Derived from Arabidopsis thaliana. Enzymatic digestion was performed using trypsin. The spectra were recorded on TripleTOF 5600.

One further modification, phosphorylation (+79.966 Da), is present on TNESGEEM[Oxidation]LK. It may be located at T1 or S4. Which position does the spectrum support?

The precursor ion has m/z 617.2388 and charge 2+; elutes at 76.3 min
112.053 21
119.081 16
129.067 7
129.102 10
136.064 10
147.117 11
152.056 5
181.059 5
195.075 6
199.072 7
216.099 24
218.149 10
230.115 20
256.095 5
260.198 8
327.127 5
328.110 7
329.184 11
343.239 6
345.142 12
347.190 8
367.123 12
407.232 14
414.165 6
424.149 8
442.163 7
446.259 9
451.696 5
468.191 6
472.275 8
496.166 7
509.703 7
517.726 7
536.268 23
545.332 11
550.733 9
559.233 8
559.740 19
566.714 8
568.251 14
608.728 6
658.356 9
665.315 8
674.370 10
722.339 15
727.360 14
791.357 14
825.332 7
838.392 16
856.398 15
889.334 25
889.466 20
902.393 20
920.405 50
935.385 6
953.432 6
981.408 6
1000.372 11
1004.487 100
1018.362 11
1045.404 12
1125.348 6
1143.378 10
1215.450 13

The modification is assigned to S4: TNES[Phospho]GEEM[Oxidation]LK. S4, not T1, is consistent with b2 at 216.099, b3 at 345.142 and y7 at 889.334.

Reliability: 0.99
Ion assignments:
129.102 y1-18
199.072 b2-17
216.099 b2
260.198 y2
327.127 b3-18
328.110 b3-17
345.142 b3
407.232 y3
414.165 b4-98
472.275 y4-64
509.703 y8(2+)
517.726 y9-98(2+)
536.268 y4
566.714 y9(2+)
568.251 parent-98(2+)
608.728 parent-17(2+)
665.315 y5
722.339 y6
791.357 y7-98
889.334 y7
920.405 y8-98
1000.372 y8-18
1018.362 y8